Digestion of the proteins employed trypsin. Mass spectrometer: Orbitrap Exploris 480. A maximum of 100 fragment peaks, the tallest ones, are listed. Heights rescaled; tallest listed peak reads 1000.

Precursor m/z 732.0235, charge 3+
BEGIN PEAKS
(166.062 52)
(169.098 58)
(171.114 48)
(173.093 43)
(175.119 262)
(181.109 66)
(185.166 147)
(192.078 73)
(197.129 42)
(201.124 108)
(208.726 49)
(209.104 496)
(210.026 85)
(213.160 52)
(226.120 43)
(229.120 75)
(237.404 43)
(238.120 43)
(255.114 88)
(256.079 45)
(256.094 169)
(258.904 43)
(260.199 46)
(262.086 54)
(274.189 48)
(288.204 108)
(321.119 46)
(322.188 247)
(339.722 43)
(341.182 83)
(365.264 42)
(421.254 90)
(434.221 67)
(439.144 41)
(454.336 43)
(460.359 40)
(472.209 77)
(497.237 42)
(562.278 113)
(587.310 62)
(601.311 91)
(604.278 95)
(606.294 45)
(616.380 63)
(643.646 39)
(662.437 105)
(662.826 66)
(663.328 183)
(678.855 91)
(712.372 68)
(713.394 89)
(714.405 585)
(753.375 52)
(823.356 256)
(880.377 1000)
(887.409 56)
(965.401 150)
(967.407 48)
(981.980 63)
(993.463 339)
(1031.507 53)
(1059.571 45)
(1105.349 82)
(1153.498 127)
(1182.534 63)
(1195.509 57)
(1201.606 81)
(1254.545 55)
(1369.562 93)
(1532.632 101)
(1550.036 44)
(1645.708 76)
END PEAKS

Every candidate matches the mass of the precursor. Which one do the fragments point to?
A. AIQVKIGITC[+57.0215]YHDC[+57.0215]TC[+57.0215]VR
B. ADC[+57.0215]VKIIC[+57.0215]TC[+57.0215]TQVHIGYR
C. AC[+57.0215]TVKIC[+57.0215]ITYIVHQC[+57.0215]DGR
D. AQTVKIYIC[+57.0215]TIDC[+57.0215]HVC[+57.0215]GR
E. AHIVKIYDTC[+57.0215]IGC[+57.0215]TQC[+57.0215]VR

Option E, AHIVKIYDTC[+57.0215]IGC[+57.0215]TQC[+57.0215]VR. The counts of b and y ions that match are 3 for A, 1 for B, 2 for C, 2 for D and 21 for E.

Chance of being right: 99%
Peak assignments: 171.114 int. IG, 175.119 y1, 181.109 a2, 185.166 int. IV-CO, 209.104 b2, 213.160 int. IV, 262.086 int. TC[+57.0215], 274.189 y2, 322.188 b3, 421.254 b4, 434.221 y3, 454.336 int. IVKI, 497.237 y8^2+, 562.278 y4, 601.311 b10^2+, 662.437 b6, 663.328 y5, 823.356 y6, 880.377 y7, 887.409 y14^2+, 993.463 y8, 1153.498 y9, 1201.606 b10, 1254.545 y10, 1369.562 y11, 1532.632 y12, 1645.708 y13